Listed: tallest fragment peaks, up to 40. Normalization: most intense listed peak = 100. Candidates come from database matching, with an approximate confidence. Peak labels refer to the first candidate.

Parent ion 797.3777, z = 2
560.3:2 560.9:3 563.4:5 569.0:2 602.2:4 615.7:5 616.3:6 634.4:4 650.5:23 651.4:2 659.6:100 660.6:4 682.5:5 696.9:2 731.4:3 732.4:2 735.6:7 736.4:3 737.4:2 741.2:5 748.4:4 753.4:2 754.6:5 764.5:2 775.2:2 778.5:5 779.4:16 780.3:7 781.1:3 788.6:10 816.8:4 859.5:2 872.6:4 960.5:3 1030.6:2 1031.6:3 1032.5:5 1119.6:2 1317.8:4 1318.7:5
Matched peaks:
| m/z | ion |
|---|---|
| 563.4 | y4+ |
| 634.4 | y5+ +A |
| 735.6 | y6+ +T |
| 872.6 | y7+ +H |
| 1032.5 | y8+ +C(+57.02) |
| 1119.6 | y9+ +S |
| 560.3 | y9++ |
| 1317.8 | y11+ +PT |
| 659.6 | y11++ |
| 859.5 | b7+ |
| 960.5 | b8+ +T |
| 1031.6 | b9+ +A |
| 616.3 | y5-H2O+ |
| 650.5 | y11-H2O++ |
| 788.6 | parent-H2O++ |
| 736.4 | y6+ isotope |
Putative IDs:
1) LYPTSC(+57.02)HTAC(+71.04)TLR	likely, 70%
2) something else	unlikely, 30%

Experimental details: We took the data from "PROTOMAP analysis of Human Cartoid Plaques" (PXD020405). The material is from Homo sapiens. 100 µg protein extract separated on 10% SDS-PAGE; each lane cut into 22 bands, in-gel trypsin digestion; label-free LC-MS/MS on LTQ or LTQ Orbitrap Velos. Digestion: trypsin. Dissociation method: CID. Low-resolution MS/MS; allow 0.5 m/z on fragment masses.